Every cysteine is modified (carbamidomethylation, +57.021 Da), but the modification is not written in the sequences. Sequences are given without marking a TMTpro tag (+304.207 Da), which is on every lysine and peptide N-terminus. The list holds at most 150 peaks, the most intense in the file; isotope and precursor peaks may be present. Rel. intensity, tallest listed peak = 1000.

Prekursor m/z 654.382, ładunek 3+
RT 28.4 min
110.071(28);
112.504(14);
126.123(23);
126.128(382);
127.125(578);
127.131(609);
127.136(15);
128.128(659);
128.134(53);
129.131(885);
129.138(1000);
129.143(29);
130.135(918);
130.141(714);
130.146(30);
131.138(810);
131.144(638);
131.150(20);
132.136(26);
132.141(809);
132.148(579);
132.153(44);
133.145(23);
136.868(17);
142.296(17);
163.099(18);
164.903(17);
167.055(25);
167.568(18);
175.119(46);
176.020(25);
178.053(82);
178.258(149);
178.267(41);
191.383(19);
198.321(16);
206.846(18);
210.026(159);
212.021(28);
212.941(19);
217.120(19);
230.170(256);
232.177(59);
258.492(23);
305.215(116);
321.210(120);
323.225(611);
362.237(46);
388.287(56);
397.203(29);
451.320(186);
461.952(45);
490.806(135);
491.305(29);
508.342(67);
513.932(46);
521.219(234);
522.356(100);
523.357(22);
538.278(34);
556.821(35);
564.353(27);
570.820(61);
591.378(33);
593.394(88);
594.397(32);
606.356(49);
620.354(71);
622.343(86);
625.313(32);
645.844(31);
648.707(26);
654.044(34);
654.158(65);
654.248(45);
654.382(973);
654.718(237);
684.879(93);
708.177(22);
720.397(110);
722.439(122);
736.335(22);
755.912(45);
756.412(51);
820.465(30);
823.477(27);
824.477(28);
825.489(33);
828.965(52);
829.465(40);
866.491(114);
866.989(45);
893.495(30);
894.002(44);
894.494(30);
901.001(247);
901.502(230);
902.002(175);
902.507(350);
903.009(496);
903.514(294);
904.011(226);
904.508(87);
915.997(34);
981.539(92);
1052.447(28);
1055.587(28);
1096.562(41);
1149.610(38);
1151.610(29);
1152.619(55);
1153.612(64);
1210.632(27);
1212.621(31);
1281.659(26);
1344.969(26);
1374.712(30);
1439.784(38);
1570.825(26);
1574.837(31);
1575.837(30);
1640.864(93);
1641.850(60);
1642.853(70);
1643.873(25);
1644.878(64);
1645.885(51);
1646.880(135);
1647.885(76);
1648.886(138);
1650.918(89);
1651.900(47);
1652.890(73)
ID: GAKDCVEAAK
Certainty: very strong, 99%
Mods: only the fixed ones
Elemental formula: C66[13C]21H148N16[15N]6O25S
Calculated mass: 1960.1233 Da
Cleavages seen: 8 of 9
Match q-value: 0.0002
Organism: Mus musculus
Residues whose order the peaks leave open: A2-K3
Annotation: 126.123 = reporter ion, 126.128 = reporter ion, 127.125 = reporter ion, 127.131 = reporter ion, 127.136 = reporter ion, 128.128 = reporter ion, 128.134 = reporter ion, 129.131 = reporter ion, 129.138 = reporter ion, 129.143 = reporter ion, 130.135 = reporter ion, 130.141 = reporter ion, 130.146 = reporter ion, 131.138 = reporter ion, 131.144 = reporter ion, 131.150 = reporter ion, 132.136 = reporter ion, 132.141 = reporter ion, 132.148 = reporter ion, 132.153 = reporter ion, 133.145 = reporter ion, 305.215 = tag ion, 362.237 = b1, 451.320 = y1, 490.806 = b4++, 491.305 = b4++ iso1, 522.356 = y2, 523.357 = y2 iso1, 570.820 = b5++, 593.394 = y3, 594.397 = y3 iso1, 620.354 = b6++, 648.707 = prec-NH3+++, 654.382 = prec+++, 654.718 = prec+++ iso1, 684.879 = b7++, 720.397 = b8++, 722.439 = y4, 755.912 = b9++, 756.412 = b9++ iso1, 981.539 = y6, 1096.562 = y7, 1439.784 = b8

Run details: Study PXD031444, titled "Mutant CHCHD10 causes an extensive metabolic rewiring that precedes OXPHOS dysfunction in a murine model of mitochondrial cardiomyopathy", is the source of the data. The sample is from Mus musculus. Conditions of this sample: material: heart. Enzyme: trypsin. Which instrument and fragmentation? Orbitrap Fusion Lumos and HCD.